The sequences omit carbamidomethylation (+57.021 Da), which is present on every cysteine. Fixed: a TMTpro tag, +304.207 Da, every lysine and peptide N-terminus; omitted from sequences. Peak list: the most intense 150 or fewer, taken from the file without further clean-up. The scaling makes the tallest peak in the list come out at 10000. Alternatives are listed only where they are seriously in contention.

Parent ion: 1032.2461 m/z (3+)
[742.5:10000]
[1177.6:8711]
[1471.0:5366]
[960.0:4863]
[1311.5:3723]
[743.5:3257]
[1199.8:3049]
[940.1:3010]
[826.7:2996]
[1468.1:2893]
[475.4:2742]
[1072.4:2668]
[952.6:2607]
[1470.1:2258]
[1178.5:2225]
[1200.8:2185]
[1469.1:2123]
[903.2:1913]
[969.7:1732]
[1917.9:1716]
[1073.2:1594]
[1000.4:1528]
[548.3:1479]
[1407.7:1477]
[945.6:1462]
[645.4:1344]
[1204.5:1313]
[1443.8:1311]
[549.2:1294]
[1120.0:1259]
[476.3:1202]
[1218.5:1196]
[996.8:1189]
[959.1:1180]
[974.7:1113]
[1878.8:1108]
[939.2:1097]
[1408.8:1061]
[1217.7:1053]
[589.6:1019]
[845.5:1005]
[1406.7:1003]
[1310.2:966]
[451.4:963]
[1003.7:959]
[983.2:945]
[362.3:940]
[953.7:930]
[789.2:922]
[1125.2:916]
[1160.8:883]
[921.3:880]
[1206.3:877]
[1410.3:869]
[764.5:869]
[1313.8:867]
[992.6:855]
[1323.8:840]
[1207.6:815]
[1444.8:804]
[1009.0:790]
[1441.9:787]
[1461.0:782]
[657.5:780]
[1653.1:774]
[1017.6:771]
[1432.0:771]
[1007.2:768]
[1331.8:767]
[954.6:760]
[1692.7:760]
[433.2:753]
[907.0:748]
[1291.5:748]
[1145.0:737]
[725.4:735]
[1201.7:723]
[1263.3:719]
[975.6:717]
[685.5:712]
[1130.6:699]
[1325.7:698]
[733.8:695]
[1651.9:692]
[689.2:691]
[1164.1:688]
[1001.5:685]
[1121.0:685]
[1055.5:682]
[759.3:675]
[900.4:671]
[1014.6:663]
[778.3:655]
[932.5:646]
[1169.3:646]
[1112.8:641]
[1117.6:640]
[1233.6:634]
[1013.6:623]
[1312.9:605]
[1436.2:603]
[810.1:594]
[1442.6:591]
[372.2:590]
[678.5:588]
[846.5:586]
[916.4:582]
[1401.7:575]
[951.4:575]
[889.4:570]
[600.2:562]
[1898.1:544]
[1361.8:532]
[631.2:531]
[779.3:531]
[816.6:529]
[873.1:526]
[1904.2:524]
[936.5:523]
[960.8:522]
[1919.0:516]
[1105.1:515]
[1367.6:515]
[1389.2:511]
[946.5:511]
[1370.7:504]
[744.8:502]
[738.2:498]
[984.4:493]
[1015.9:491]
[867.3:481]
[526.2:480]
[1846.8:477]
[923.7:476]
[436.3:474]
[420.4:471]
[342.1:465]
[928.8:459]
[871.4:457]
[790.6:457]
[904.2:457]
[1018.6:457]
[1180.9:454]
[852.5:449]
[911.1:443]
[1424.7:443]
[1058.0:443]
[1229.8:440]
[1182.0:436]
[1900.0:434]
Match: GIPLATGDTSPEPELLPGAPLPPPK, carrying a sodium ion in place of a proton (+21.982 Da) at an undetermined site, fairly high, 90%
Protein: Eukaryotic translation initiation factor 3 subunit G (EIF3G, O75821); Residues: 33-57; Species: Homo sapiens; Neutral mass: 3093.716 Da
Fragment ions:
y4 742.5
y9 1177.6
b16++ 960.0
y4 isotope 743.5
b10-H2O 1199.8
y13++ 826.7
b2 475.4
b19++ 1072.4
y6 952.6
y9 isotope 1178.5
b10-H2O isotope 1200.8
b15++ 903.2
b16 1917.9
y2 548.3
y3 645.4
b12 1443.8
y19++ 1120.0
b2 isotope 476.3
b10 1217.7
y9++ 589.6
y1 451.4
y16++ 983.2
b1 362.3
y6 isotope 953.7
b24-H2O++ 1313.8
b12 isotope 1444.8
y13 isotope 1653.1
b4 685.5
b9 1130.6
y13 1651.9
b16 isotope 1919.0

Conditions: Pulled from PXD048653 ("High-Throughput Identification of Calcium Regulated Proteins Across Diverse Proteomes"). Species: Homo sapiens. Recorded for this sample: strain: HEK293T; material: cell lysate, soluble fraction after heating; treatment: thermal gradient 42-62 °C (PISA); fraction: 3. The digesting enzyme was trypsin. Acquisition details: instrument Orbitrap Eclipse, fragmentation CID. Fragments were measured at unit resolution, so match them within 0.5 m/z.